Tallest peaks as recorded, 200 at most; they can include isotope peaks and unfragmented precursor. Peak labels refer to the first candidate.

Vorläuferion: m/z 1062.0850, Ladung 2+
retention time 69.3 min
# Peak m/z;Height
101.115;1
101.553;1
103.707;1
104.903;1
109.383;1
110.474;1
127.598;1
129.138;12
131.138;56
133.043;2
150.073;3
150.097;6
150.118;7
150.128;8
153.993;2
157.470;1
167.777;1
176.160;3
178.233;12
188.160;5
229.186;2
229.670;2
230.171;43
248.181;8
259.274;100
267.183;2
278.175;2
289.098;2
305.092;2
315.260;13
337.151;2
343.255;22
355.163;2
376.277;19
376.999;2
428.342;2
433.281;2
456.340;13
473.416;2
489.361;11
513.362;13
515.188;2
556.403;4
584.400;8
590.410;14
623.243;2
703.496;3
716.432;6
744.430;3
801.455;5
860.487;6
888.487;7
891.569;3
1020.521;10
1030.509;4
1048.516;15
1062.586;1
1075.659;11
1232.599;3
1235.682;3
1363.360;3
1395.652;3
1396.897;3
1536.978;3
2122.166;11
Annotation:
  129.138 tag reporter
  131.138 tag reporter
  133.043 imm(C(cam))
  230.171 cleaved tag
  289.098 int. GAC[Carbamidomethyl]
  305.092 int. C[Carbamidomethyl]GS
  315.260 a_1
  343.255 b_1
  376.277 y_1
  428.342 a_2
  456.340 b_2
  489.361 y_2
  513.362 b_3
  556.403 a_4
  584.400 b_4
  590.410 y_3
  703.496 y_4
  716.432 a_5
  744.430 b_5
  801.455 b_6
  860.487 a_7
  888.487 b_7
  891.569 y_6
  1020.521 a_8
  1030.509 b_8-H2O
  1048.516 b_8
  1075.659 y_8
  1232.599 b_10
  1235.682 y_9
Top candidate: [TMT6plex]-LLGAC[Carbamidomethyl]GSC[Carbamidomethyl]PSSTITLK[TMT6plex]
Conf.: 99%
Modifications: a TMT 6/10/11-plex tag on the N-terminus, carbamidomethylation on C5, carbamidomethylation on C8 and a TMT 6/10/11-plex tag on K16
Mass error: +1.1 ppm
Share of listed intensity explained: 60%
Backbone bonds with an ion: 13 of 15
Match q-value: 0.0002
Protein match: Putative nitrogen fixation protein YutI (yutI, O32119)
Location: 75-90
Organism: Bacillus subtilis
Neutral mass: 2122.155 Da
Residues whose order the peaks leave open: P9-S10, S11-T12

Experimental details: Sample source (organism): Bacillus subtilis PY79. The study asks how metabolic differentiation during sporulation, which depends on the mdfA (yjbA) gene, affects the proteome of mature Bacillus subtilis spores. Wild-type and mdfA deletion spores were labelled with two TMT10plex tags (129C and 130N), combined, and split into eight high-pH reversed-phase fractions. Proteins were proteolysed with trypsin. Run on Orbitrap Fusion.